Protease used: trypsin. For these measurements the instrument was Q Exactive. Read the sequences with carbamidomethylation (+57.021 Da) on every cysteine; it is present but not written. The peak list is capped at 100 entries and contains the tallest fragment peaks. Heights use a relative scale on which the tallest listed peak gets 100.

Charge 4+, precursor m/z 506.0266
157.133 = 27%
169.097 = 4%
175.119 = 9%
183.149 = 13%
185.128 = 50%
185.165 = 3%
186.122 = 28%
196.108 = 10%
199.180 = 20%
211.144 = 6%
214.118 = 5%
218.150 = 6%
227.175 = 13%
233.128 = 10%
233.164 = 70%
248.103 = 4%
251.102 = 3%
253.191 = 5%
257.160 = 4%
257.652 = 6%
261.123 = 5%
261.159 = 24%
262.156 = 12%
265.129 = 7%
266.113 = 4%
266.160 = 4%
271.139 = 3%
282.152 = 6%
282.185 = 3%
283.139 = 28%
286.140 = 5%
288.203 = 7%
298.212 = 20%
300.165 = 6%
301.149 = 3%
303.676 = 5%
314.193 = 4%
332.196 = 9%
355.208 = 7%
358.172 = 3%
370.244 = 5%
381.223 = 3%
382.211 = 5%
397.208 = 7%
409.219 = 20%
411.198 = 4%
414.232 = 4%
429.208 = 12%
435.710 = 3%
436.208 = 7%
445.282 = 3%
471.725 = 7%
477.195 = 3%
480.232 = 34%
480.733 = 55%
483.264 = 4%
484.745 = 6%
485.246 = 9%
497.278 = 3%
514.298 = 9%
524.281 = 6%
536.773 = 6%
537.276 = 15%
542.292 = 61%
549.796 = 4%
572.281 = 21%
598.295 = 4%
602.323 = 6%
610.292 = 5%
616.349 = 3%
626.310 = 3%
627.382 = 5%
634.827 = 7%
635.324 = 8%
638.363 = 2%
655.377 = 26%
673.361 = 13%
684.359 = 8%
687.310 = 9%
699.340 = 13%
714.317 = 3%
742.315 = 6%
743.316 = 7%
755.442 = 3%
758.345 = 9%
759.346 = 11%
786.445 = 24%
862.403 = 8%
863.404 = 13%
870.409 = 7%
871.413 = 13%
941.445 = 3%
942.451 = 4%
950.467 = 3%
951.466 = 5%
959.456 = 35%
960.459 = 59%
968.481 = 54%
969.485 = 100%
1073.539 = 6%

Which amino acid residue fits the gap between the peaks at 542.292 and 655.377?
Delta = 113.085; match: leucine or isoleucine (L/I) (residue mass 113.084).

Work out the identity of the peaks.
y1+	175.119
y3+	409.219
y4+	572.281
y5+	687.310
y6+	758.345
y8+	968.481
y8++	484.745
b3+	257.160
b5+	429.208
b6+	542.292
b7+	655.377
y3-H2O++	196.108
y8-H2O+	950.467
b5-H2O+	411.198
b6-H2O+	524.281
a6+	514.298
a7+	627.382
internal VNG	271.139
internal GDI	286.140
internal NGK	300.165
internal KGD	301.149
internal GKGD	358.172
internal PIAD	397.208
internal KGDI	414.232

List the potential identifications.
AGKGDIIVNGKPIADYFSR - 99%
Apparently also in the isolation window: FLALLPYTDQHKA [z=3] - y2+ 218.150, b2+ 261.159, b3+ 332.196, y3+ 355.208, b4+ 445.282, y4+ 483.264, y5+ 598.295, y6+ 699.340, y7+ 862.403, y8+ 959.456